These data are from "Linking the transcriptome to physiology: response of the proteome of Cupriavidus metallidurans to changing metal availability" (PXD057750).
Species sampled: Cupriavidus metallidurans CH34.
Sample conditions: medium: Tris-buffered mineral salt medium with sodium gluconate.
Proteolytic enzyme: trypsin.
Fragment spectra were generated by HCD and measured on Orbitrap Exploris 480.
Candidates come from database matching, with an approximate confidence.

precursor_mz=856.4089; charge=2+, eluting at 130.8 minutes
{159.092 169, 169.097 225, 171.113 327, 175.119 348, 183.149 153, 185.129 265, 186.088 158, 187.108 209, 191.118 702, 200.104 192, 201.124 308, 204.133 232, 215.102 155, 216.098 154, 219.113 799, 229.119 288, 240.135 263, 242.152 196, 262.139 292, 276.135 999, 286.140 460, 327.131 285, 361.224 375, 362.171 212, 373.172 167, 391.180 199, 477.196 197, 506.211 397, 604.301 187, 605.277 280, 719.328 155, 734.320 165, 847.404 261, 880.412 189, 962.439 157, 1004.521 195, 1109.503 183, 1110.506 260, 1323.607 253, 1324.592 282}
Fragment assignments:
- 262.139: y2
- 391.180: y3
- 506.211: y4
- 605.277: y5
- 734.320: y6
- 847.404: y7
- 962.439: y8
- 1109.503: y9
- 1323.607: y11
- 219.113: b2
- 276.135: b3
- 373.172: y3-H2O
- 191.118: a2
- 171.113: internal GI
- 187.108: internal DV-CO
- 201.124: internal ID-CO
- 215.102: internal DV
- 229.119: internal ID
- 242.152: internal AGI
- 286.140: internal GID
- 362.171: internal DVF
- 477.196: internal DVFD
Ranked matches: {"FAGIDVFDIEVDEKD": "99%"}
Modifications: none | Molecular formula: C77H114N16O28 | Monoisotopic mass: 1710.7988 Da | Error: +2.6 ppm | Share of listed intensity explained: 64% | Cleavages seen: 11 of 14 | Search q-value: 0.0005 | Protein match: Fused malic enzyme oxidoreductase phosphotransacetylase (maeB1, Q1LIV8) | Location: 204-218 | Protein's organism: Cupriavidus metallidurans | Precursor neutral mass: 1710.803 Da | Residues the ladder does not order: F1-A2, D5-V6, K14-D15